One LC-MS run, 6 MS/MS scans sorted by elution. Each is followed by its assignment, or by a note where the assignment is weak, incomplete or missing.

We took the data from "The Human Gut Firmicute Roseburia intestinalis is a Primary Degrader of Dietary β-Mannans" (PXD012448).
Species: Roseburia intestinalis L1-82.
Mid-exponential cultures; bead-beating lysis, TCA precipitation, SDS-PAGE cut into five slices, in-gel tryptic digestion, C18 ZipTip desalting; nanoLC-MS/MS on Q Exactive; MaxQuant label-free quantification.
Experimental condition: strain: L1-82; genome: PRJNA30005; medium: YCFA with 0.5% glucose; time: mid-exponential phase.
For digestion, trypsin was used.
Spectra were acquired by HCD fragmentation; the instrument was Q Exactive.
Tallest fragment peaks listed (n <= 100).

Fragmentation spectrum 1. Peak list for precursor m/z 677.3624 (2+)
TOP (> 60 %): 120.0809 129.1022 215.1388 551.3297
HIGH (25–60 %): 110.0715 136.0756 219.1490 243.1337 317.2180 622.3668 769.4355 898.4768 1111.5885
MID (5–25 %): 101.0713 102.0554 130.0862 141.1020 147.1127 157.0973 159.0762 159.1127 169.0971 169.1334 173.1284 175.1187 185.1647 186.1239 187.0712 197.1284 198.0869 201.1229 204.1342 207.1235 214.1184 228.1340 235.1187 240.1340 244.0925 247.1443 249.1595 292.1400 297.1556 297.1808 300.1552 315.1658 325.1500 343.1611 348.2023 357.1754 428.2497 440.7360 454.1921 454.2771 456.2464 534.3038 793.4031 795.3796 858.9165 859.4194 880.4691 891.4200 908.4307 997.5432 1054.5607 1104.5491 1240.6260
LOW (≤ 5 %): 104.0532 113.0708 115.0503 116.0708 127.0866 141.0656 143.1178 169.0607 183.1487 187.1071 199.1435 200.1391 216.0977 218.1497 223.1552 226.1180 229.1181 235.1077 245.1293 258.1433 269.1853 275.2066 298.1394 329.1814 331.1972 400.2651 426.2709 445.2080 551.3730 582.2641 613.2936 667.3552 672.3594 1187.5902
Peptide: LEGGVEFAPHIK(+57.02) (confidence 0.60); alternatively LEGGVEFAPH(+57.02)IK (confidence 0.05)
Identified fragments, assuming the first: 102.0554 (imm(E)), 110.0715 (imm(H)), 115.0503 (internal-GG), 120.0809 (imm(F)), 129.1022 (internal-GV-CO), 141.1020 (internal-AP-CO), 157.0973 (internal-GV), 159.0762 (internal-EG-CO), 169.0607 (internal-EG-H2O), 169.0971 (internal-AP), 186.1239 (y1-H2O), 187.0712 (internal-EG), 187.1071 (y1-NH3), 201.1229 (internal-VE-CO), 204.1342 (y1), 207.1235 (internal-PH-CO), 214.1184 (internal-GGV), 215.1388 (a2), 229.1181 (internal-VE), 235.1187 (internal-PH), 243.1337 (b2), 244.0925 (internal-EGG), 300.1552 (b3), 317.2180 (y2), 329.1814 (a4), 343.1611 (internal-EGGV), 348.2023 (internal-PHI), 357.1754 (b4), 428.2497 (a5), 440.7360 (y7-H2O++), 445.2080 (internal-EFAP), 454.2771 (y3), 456.2464 (b5), 534.3038 (y4-NH3), 551.3297 (y4), 622.3668 (y5), 769.4355 (y6), 880.4691 (y7-H2O), 898.4768 (y7), 997.5432 (y8), 1054.5607 (y9), 1111.5885 (y10), 1240.6260 (y11)

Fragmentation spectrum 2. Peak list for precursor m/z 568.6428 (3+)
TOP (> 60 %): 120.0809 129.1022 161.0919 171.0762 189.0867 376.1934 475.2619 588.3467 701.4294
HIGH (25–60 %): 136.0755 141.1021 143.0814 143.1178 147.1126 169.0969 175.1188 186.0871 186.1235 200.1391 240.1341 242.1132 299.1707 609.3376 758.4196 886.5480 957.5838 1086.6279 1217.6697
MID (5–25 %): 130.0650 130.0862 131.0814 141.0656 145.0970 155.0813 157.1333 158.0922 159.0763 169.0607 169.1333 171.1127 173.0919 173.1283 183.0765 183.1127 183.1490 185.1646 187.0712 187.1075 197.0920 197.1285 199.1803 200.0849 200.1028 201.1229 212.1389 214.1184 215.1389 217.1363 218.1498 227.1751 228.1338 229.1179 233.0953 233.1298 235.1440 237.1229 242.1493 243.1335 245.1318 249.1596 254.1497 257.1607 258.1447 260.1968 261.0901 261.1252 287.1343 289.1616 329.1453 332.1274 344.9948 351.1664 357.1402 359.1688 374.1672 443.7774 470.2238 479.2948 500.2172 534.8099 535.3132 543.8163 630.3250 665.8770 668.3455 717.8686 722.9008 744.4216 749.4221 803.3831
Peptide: STANIMEAK(+57.02)ILVSGGR (confidence 0.90)
Identified fragments: 145.0970 (internal-TA-CO), 155.0813 (internal-TA-H2O), 158.0922 (y1-NH3), 161.0919 (a2), 169.0969 (internal-VS-H2O), 171.0762 (b2-H2O), 173.0919 (internal-TA), 175.1188 (y1), 186.0871 (internal-AN), 187.1075 (internal-VS), 189.0867 (b2), 199.1803 (internal-IL-CO), 200.1391 (internal-NI-CO), 217.1363 (internal-IM-CO), 227.1751 (internal-IL), 228.1338 (internal-NI), 233.0953 (internal-ME-CO), 242.1132 (b3-H2O), 245.1318 (internal-IM), 257.1607 (internal-AK(+57.02)), 261.0901 (internal-ME), 287.1343 (internal-TAN), 289.1616 (y3), 299.1707 (internal-ANI), 332.1274 (internal-MEA), 357.1402 (b4-NH3), 359.1688 (y4-NH3), 374.1672 (b4), 376.1934 (y4), 443.7774 (y8++), 470.2238 (b5-NH3), 475.2619 (y5), 479.2948 (y9++), 534.8099 (y10-H2O++), 535.3132 (y10-H2O++ M+1), 543.8163 (y10++), 588.3467 (y6), 609.3376 (y11++), 665.8770 (y12++), 701.4294 (y7), 722.9008 (y13++), 758.4196 (y14++), 886.5480 (y8), 957.5838 (y9), 1086.6279 (y10), 1217.6697 (y11)

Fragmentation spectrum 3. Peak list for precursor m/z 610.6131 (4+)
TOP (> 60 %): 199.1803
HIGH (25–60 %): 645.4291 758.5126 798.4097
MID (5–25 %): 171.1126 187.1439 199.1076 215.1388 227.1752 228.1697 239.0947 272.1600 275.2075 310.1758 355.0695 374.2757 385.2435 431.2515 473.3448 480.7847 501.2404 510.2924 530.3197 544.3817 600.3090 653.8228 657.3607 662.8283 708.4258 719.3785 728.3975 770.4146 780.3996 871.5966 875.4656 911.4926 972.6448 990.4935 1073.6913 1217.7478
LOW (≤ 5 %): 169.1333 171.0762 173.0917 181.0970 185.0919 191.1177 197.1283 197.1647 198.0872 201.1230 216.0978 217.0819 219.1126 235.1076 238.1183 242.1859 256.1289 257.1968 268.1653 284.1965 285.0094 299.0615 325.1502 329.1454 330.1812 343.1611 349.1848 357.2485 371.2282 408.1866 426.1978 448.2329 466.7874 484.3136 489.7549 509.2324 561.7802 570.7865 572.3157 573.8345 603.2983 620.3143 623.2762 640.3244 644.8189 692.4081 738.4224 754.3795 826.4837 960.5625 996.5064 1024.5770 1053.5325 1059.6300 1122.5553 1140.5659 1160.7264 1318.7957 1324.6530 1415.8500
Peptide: LIGSAQ(+0.98)RVPTPTGSTTILTAVVKK (confidence 0.90)
Identified fragments: 169.1333 (internal-VP-CO), 171.1126 (internal-IG), 173.0917 (internal-TA), 181.0970 (internal-PT-H2O), 187.1439 (internal-TI-CO), 197.1283 (internal-VP), 198.0872 (internal-GSA-H2O), 199.1076 (internal-PT), 199.1803 (a2), 215.1388 (internal-TI), 216.0978 (internal-GSA), 227.1752 (b2), 228.1697 (internal-VK), 238.1183 (internal-PTG-H2O), 256.1289 (internal-PTG), 257.1968 (y2-H2O), 272.1600 (internal-TAV), 275.2075 (y2), 284.1965 (b3), 343.1611 (internal-PTGS), 357.2485 (y3-NH3), 371.2282 (b4), 374.2757 (y3), 385.2435 (internal-LTAV), 473.3448 (y4), 544.3817 (y5), 645.4291 (y6), 708.4258 (y14++), 738.4224 (y22+++), 758.5126 (y7), 826.4837 (b8), 871.5966 (y8), 972.6448 (y9), 1024.5770 (b10), 1073.6913 (y10), 1160.7264 (y11), 1217.7478 (y12), 1318.7957 (y13), 1415.8500 (y14)

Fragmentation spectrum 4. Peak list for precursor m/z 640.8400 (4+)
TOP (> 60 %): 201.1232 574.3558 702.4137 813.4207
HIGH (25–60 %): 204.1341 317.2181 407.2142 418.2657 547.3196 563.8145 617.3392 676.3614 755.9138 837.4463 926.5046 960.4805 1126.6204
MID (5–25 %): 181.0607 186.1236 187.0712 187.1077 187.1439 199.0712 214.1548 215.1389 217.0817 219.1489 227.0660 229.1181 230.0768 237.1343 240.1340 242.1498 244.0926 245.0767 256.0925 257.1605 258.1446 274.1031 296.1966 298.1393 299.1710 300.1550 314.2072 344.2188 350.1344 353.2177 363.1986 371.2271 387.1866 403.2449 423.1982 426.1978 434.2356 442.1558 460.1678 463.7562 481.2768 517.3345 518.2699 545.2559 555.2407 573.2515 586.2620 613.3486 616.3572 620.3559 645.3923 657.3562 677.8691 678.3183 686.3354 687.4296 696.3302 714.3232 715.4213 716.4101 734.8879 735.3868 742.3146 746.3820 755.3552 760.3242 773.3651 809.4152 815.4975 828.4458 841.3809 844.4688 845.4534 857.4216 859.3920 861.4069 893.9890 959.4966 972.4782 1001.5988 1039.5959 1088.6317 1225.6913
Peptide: SIIGEGSEIYGEVHSSVIGAGVTIGK at M+1 (confidence 0.99)
Identified fragments: 186.1236 (y2-H2O), 187.1077 (y2-NH3), 201.1232 (b2), 204.1341 (y2), 240.1340 (internal-GVT-H2O), 242.1498 (internal-IGA), 244.0926 (internal-GEG), 256.0925 (internal-EGS-H2O), 258.1446 (internal-GVT), 274.1031 (internal-EGS), 296.1966 (b3-H2O), 299.1710 (internal-IGAG), 300.1550 (internal-IGE), 314.2072 (b3), 317.2181 (y3), 350.1344 (internal-YGE), 353.2177 (b4-H2O), 371.2271 (b4), 387.1866 (internal-GSEI), 418.2657 (y4), 423.1982 (internal-GEVH), 517.3345 (y5), 574.3558 (y6), 613.3486 (y13++), 645.3923 (y7), 702.4137 (y8), 755.3552 (b8-H2O), 755.9138 (y16++), 773.3651 (b8), 815.4975 (y9), 828.4458 (y17-H2O++), 837.4463 (y17++), 893.9890 (y18++), 1001.5988 (y11), 1088.6317 (y12), 1225.6913 (y13)

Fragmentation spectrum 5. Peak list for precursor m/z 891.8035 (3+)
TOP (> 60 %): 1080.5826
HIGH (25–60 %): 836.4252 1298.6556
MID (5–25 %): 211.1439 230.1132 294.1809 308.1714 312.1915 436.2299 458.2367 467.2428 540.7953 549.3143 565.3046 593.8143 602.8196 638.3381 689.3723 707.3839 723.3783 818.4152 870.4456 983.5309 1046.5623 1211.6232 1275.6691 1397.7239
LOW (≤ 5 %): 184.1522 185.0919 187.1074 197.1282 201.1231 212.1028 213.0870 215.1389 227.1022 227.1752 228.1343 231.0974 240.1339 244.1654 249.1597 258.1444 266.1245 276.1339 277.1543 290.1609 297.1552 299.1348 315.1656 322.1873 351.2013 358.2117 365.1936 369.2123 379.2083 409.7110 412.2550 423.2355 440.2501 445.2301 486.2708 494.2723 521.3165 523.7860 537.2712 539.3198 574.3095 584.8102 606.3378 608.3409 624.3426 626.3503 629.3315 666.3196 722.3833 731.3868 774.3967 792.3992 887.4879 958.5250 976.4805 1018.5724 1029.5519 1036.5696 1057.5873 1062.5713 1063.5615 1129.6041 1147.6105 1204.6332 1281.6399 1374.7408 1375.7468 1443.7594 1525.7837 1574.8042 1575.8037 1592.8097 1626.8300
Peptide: AVHGALGTEPLTGAVSMPIFQTATFR at M+1 (confidence 0.99)
Identified fragments: 187.1074 (internal-VS), 197.1282 (internal-LT-H2O), 211.1439 (internal-PL), 212.1028 (internal-QT-H2O), 213.0870 (internal-TE-H2O), 215.1389 (internal-LT), 227.1022 (internal-EP), 228.1343 (internal-GAV), 230.1132 (internal-QT), 231.0974 (internal-TE), 240.1339 (internal-AVS-H2O), 258.1444 (internal-AVS), 266.1245 (internal-HGA), 276.1339 (internal-FQ), 290.1609 (b3-H2O), 294.1809 (internal-PLT-H2O), 308.1714 (b3), 312.1915 (internal-PLT), 315.1656 (internal-GAVS), 322.1873 (y2), 358.2117 (internal-PIF), 365.1936 (b4), 369.2123 (internal-PLTG), 379.2083 (internal-HGAL), 409.7110 (b9-H2O++), 423.2355 (y3), 436.2299 (b5), 440.2501 (internal-PLTGA), 458.2367 (b10-H2O++), 467.2428 (b10++), 486.2708 (internal-PIFQ), 494.2723 (y4), 521.3165 (a6), 523.7860 (b11++), 539.3198 (internal-PLTGAV), 540.7953 (y9++), 549.3143 (b6), 565.3046 (b12-H2O++), 574.3095 (b12++), 593.8143 (b13-H2O++), 602.8196 (b13++), 606.3378 (b7), 629.3315 (b14-H2O++), 638.3381 (b14++), 689.3723 (b8-H2O), 707.3839 (b8), 722.3833 (b16-H2O++), 723.3783 (y6), 731.3868 (b16++), 818.4152 (b9-H2O), 836.4252 (b9), 870.4456 (y7), 983.5309 (y8), 1018.5724 (a11), 1046.5623 (b11), 1062.5713 (y9-H2O), 1063.5615 (y9-NH3), 1080.5826 (y9), 1129.6041 (b12-H2O), 1147.6105 (b12), 1204.6332 (b13), 1211.6232 (y10), 1275.6691 (b14), 1281.6399 (y11-NH3), 1298.6556 (y11), 1374.7408 (b15), 1375.7468 (b15 M+1), 1397.7239 (y12), 1443.7594 (b16-H2O), 1525.7837 (y14), 1574.8042 (b17-H2O), 1575.8037 (b17-H2O M+1), 1592.8097 (b17), 1626.8300 (y15)

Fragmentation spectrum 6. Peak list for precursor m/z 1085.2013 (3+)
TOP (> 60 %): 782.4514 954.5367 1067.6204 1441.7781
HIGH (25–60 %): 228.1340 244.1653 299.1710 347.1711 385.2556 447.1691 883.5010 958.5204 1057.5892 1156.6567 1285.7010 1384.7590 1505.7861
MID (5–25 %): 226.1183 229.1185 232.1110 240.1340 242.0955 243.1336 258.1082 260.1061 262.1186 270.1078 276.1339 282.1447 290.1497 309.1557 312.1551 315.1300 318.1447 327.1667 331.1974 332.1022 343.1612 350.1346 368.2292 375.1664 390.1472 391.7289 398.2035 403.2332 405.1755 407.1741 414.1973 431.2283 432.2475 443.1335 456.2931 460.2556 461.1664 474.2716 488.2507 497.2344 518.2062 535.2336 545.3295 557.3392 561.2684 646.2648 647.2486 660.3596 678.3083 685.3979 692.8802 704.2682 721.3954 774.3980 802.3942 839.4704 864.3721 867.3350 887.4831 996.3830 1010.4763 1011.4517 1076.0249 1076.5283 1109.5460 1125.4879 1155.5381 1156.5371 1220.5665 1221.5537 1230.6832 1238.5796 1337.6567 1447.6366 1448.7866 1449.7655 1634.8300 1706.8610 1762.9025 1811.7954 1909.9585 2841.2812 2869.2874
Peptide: NIASEYGEFNIQC(+57.02)N(+0.98)GIGPGYIATPQTAPLR at M+1 (confidence 0.60); alternatively NIASEYGEFNIQC(+57.02)NGIGPGYIATPQTAPLR at M+2 (confidence 0.25)
Identified fragments, assuming the first: 226.1183 (internal-PQ), 228.1340 (b2), 262.1186 (internal-FN), 282.1447 (b3-NH3), 299.1710 (b3), 309.1557 (internal-TPQ-H2O), 318.1447 (internal-PGY), 327.1667 (internal-TPQ), 343.1612 (internal-N(+0.98)GIG), 350.1346 (internal-EYG), 368.2292 (y3-NH3), 375.1664 (internal-GPGY), 385.2556 (y3), 391.7289 (y7++), 398.2035 (internal-ATPQ), 431.2283 (internal-PGYI), 456.2931 (y4), 497.2344 (b5-H2O), 557.3392 (y5), 678.3083 (b6), 685.3979 (y6), 692.8802 (y13++), 721.3954 (y14++), 782.4514 (y7), 864.3721 (b8), 883.5010 (y8), 954.5367 (y9), 1067.6204 (y10), 1125.4879 (b10), 1220.5665 (b11-H2O), 1230.6832 (y11), 1384.7590 (y13), 1441.7781 (y14), 1811.7954 (b16)